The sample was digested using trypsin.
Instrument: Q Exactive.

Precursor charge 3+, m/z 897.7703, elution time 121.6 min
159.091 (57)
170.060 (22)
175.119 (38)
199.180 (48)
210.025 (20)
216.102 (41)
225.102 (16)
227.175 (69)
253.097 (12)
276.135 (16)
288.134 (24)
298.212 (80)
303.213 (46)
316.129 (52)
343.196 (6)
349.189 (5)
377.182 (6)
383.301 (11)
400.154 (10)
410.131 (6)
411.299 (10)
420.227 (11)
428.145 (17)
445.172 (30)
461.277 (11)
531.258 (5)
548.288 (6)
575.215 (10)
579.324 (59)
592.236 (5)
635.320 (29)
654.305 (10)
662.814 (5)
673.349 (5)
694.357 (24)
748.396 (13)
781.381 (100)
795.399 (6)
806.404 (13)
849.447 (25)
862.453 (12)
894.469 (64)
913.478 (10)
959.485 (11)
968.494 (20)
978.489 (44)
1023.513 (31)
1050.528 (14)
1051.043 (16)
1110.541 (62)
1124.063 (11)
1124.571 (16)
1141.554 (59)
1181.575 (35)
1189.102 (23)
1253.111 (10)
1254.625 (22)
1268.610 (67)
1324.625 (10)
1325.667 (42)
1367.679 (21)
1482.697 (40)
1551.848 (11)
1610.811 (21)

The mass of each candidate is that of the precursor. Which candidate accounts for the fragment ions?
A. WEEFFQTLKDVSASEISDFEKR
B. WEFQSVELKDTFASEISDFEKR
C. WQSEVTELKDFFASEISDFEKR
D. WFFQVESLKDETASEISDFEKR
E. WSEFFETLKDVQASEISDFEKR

Which one? A, WEEFFQTLKDVSASEISDFEKR. Ion matches (b and y): 22 for A, 12 for B, 11 for C, 10 for D and 10 for E.

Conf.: 99%
Assigned peaks:
- y6, 781.381
- y11, 1268.610
- y7, 894.469
- y9, 1110.541
- y4, 579.324
- Imm-W, 159.091
- b2, 316.129
- y2, 303.213
- y13, 1482.697
- y1, 175.119
- y10, 1181.575
- y8, 1023.513
- b3, 445.172
- y5, 694.357
- a2, 288.134
- y14, 1610.811
- y12, 1367.679
- y17-NH3^2+, 968.494
- FQ internal, 276.135
- y19^2+ M+1, 1124.571
- y18^2+, 1050.528
- y15^2+, 862.453
- y19^2+, 1124.063
- b10-NH3^2+, 654.305
- y21^2+, 1253.111
- b10, 1324.625
- FQT internal, 377.182
- QTL internal, 343.196
- b4, 592.236
- b10^2+, 662.814